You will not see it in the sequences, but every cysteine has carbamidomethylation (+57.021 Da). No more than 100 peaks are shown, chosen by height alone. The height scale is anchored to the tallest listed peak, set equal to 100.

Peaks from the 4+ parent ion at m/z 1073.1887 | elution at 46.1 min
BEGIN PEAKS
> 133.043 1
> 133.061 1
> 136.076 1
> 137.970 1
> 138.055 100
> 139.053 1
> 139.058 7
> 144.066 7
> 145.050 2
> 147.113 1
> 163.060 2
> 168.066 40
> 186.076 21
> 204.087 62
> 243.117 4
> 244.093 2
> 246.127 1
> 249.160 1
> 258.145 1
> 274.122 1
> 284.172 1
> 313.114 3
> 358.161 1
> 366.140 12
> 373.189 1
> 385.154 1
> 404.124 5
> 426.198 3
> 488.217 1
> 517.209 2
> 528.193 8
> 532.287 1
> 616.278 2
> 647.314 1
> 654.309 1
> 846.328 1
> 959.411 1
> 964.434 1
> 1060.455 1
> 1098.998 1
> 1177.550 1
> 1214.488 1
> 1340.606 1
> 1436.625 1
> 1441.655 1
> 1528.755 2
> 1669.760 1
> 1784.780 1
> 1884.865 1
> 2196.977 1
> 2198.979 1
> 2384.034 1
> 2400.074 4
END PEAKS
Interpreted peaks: no assignments
Candidate: no reliable match
Observed mass: 4288.726 Da

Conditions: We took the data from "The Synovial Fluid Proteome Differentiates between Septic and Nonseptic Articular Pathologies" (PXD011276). Sample from Equus caballus. Sample conditions: material: synovial fluid; health: osteoarthritis; extract: ProteoMiner low-abundance protein enrichment, on-bead tryptic digest. Protease used: trypsin. Spectrometer: Q Exactive.